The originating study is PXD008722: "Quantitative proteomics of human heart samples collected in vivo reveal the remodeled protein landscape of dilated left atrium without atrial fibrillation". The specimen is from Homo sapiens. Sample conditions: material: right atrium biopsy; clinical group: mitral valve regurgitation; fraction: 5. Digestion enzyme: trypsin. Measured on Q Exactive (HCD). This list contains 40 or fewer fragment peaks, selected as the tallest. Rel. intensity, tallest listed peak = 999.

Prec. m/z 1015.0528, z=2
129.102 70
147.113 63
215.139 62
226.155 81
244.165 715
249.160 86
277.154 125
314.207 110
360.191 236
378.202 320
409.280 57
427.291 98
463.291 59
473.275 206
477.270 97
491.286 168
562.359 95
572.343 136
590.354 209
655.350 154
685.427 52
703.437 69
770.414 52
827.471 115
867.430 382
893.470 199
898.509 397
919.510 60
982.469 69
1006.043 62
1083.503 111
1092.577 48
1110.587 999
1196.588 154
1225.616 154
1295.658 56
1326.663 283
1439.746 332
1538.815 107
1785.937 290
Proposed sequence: LYTLVLTDPDAPSRKDPK
P(correct): 99%
Could also be: none in contention
Modified residues: none
Molecular formula: C91H149N23O29
Cleavages seen: 11 of 17
Species: Homo sapiens
Order not shown by the fragments: L1-Y2, P9-D10, P12-D16
Fragment assignments: 1110.587 (y10), 244.165 (y2), 898.509 (y8), 1439.746 (y13), 378.202 (b3), 1785.937 (b16), 1326.663 (y12), 360.191 (b3-18), 590.354 (b5), 473.275 (b4-18), 893.470 (b16^2), 491.286 (b4), 1225.616 (y11), 572.343 (b5-18), 277.154 (b2), 827.471 (y7), 314.207 (internal-TLV), 1538.815 (y14), 427.291 (internal-TLVL), 477.270 (internal-YTLV), 562.359 (a5), 249.160 (a2), 226.155 (y2-18), 129.102 (y1-18), 703.437 (b6), 147.113 (y1), 215.139 (internal-TL), 1006.043 (prec-18^2), 919.510 (b8), 463.291 (a4), 685.427 (b6-18), 1092.577 (y10-18)